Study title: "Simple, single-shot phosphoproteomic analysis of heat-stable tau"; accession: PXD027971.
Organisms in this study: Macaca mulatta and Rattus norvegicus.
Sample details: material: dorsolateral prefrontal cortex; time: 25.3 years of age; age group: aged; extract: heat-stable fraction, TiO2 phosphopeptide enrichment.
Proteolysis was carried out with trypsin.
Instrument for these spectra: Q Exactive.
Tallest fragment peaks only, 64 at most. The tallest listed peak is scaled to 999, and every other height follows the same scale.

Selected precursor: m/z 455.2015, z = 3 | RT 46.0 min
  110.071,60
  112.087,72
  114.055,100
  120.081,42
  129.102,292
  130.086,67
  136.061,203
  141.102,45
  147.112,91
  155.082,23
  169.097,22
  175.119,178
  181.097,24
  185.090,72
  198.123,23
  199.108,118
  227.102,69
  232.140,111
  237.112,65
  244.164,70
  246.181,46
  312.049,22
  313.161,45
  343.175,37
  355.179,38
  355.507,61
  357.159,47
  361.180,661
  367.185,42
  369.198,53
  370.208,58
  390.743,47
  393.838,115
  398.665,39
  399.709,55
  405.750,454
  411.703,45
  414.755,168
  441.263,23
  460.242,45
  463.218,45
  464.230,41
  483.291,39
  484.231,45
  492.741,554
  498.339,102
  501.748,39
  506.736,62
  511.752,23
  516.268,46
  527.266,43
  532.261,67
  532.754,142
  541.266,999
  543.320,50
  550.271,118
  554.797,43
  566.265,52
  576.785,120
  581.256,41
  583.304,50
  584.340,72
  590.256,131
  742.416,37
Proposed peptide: [+42.0106]-AAPGERGS[+79.9663]FHGR (0.99)
Mods: acetylation on the N-terminus and phosphorylation on S8
Formula: C54H83N20O20P
Calculated monoisotopic mass: 1362.5830 Da
Error: -0.3 ppm
Matched intensity: 41%
Backbone bonds with an ion: 6 of 11
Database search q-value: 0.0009
Organism: Macaca mulatta
Order taken from the database: P3-S8
Marked peaks:
  110.071,60 "immonium H"
  112.087,72 "immonium R-NH3"
  114.055,100 "b1"
  120.081,42 "immonium F"
  129.102,292 "?"
  130.086,67 "?"
  136.061,203 "?"
  141.102,45 "?"
  147.112,91 "?"
  155.082,23 "?"
  169.097,22 "?"
  175.119,178 "y1"
  181.097,24 "?"
  185.090,72 "b2"
  198.123,23 "?"
  199.108,118 "?"
  227.102,69 "?"
  232.140,111 "y2"
  237.112,65 "?"
  244.164,70 "?"
  246.181,46 "?"
  312.049,22 "?"
  313.161,45 "?"
  343.175,37 "?"
  355.179,38 "?"
  355.507,61 "?"
  357.159,47 "?"
  361.180,661 "?"
  367.185,42 "?"
  369.198,53 "y3"
  370.208,58 "?"
  390.743,47 "?"
  393.838,115 "y10+++"
  398.665,39 "?"
  399.709,55 "y7-H3PO4++"
  405.750,454 "?"
  411.703,45 "?"
  414.755,168 "?"
  441.263,23 "?"
  460.242,45 "?"
  463.218,45 "?"
  464.230,41 "y8-H3PO4++"
  483.291,39 "?"
  484.231,45 "?"
  492.741,554 "y9-H3PO4++"
  498.339,102 "?"
  501.748,39 "?"
  506.736,62 "?"
  511.752,23 "?"
  516.268,46 "y4"
  527.266,43 "?"
  532.261,67 "?"
  532.754,142 "?"
  541.266,999 "y10-H3PO4++"
  543.320,50 "?"
  550.271,118 "?"
  554.797,43 "?"
  566.265,52 "?"
  576.785,120 "y11-H3PO4++"
  581.256,41 "y10-H2O++"
  583.304,50 "?"
  584.340,72 "?"
  590.256,131 "y10++"
  742.416,37 "?"